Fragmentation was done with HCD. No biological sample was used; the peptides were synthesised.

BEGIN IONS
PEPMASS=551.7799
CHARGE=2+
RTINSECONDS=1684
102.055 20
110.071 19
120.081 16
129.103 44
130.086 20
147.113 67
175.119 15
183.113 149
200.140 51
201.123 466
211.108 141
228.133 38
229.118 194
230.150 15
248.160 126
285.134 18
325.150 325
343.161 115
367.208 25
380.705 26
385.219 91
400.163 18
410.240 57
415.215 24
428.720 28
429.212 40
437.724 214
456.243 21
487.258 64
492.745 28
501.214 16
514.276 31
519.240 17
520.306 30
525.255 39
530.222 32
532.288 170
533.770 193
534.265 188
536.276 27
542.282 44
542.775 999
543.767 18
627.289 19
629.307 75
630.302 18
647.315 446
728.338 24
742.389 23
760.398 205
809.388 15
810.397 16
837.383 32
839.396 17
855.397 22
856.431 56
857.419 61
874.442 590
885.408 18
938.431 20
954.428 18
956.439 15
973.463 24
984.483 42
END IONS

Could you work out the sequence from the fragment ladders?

Precursor at m/z 551.7799 and 2+, hence neutral mass 1101.545 Da.

y series | from C-terminus | start H2O + H+ (19.018):
y1 147.113: +128.095 = K
y2 248.160: +101.047 = T
y3 385.219: +137.059 = H
y4 532.288: +147.069 = F
y5 647.315: +115.027 = D
y6 760.398: +113.083 = L/I
y7 874.442: +114.044 = N
Taking the last y ion from MH+ leaves 228.11 = tentatively D + L/I, or E + V, or M + P, order unknown

b ions: N-terminus first, starting mass one proton (1.007):
b2 229.118: +228.111 = tentatively D + L/I, or E + V, or M + P, order unknown
b3 343.161: +114.043 = N
b4 456.243: +113.082 = L/I
b ion 855.397: +399.154 = an unresolved gap
b ion 956.439: +101.042 = T
MH+ minus water minus the last b ion: 128.10 = K

Reading, N- to C-terminus: (228.111 Da)NLDFHTK (unresolved stretches are given as masses). Leu and Ile weigh the same, so both are written L.

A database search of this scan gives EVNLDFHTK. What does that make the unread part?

- EV: calculated 228.111, observed 228.111
The whole peptide comes to 1101.545 Da, against 1101.545 measured.

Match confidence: 0.99
Annotation: 147.113 is y1 | 248.160 is y2 | 385.219 is y3 | 532.288 is y4 | 647.315 is y5 | 760.398 is y6 | 380.705 is y6++ | 874.442 is y7 | 437.724 is y7++ | 487.258 is y8++ | 229.118 is b2 | 343.161 is b3 | 456.243 is b4 | 855.397 is b7 | 956.439 is b8 | 129.103 is y1-H2O | 130.086 is y1-NH3 | 230.150 is y2-H2O | 367.208 is y3-H2O | 514.276 is y4-H2O | 629.307 is y5-H2O | 742.389 is y6-H2O | 856.431 is y7-H2O | 857.419 is y7-NH3 | 428.720 is y7-H2O++ | 429.212 is y7-NH3++ | 211.108 is b2-H2O | 325.150 is b3-H2O | 837.383 is b7-H2O | 938.431 is b8-H2O | 102.055 is a1 | 201.123 is a2 | 542.775 is parent-H2O++ | 200.140 is int(NL-CO) | 228.133 is int(NL) | 285.134 is int(FH) | 400.163 is int(DFH) | 110.071 is H immonium | 120.081 is F immonium